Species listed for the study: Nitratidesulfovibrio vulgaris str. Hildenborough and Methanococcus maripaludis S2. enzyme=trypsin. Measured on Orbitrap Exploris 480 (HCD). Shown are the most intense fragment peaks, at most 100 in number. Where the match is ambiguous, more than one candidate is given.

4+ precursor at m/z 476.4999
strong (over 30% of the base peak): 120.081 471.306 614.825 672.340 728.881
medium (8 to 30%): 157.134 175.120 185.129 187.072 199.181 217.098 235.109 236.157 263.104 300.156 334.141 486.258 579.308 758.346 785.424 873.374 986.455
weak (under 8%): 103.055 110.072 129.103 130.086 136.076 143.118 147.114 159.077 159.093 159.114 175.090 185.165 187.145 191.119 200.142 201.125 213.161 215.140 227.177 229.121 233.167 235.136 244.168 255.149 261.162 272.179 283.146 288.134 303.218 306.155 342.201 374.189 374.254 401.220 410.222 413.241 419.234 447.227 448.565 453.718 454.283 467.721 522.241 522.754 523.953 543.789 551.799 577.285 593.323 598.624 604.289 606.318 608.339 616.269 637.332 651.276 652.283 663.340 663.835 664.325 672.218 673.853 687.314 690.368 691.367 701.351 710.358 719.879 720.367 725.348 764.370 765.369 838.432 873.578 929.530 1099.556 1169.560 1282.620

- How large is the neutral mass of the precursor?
  By the relation M = (m/z − 1.00728) × 4, M is 1901.970 Da.

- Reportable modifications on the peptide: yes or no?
  No, nothing to report.

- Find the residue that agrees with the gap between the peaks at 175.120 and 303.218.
  Spacing 128.098 -> lysine (K), residue mass 128.095.

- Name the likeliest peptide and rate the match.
  - FDALIDAANRETDPAKR (confidence 99%)

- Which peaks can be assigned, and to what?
  - 672.340: y12²⁺
- 120.081: immonium F
- 471.306: y4
- 728.881: y13²⁺
- 614.825: y11²⁺
- 263.104: b2
- 235.109: a2
- 236.157: y4²⁺
- 157.134: int(AL-CO)
- 334.141: b3
- 199.181: int(LI-CO)
- 579.308: y10²⁺
- 175.120: y1
- 187.072: int(DA)
- 486.258: y13³⁺
- 785.424: y14²⁺
- 300.156: int(DAL)
- 185.129: int(AL)
- 159.077: int(DA-CO)
- 374.254: y3
- 765.369: b14²⁺
- 663.835: y12-H2O²⁺ M+1
- 543.789: y9²⁺
- 448.565: y12³⁺
- 447.227: b4
- 229.121: int(ID)
- 227.177: int(LI)
- 201.125: int(ID-CO)
- 663.340: y12-H2O²⁺
- 410.222: y11³⁺
- 720.367: y13-NH3²⁺
- 419.234: a4
- 303.218: y2
- 523.953: y14³⁺
- 606.318: y11-NH3²⁺
- 719.879: y13-H2O²⁺
- 454.283: y4-NH3
- 413.241: int(DALI)
- 200.142: int(AK)

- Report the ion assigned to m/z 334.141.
  The annotation at m/z 334.141 is b3, which stands for the first 3 residues (FDA), charge 1+.

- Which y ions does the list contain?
  y1, y2, y3, y4, y9, y10, y11, y12, y13 and y14.

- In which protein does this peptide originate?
  Oligopeptide/dipeptide ABC transporter, periplasmic oligopeptide/dipeptide-binding protein (DVU_0169, Q72FP4, Nitratidesulfovibrio vulgaris), residues 450 to 466.

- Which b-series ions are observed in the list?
  b2, b3, b4 and b14.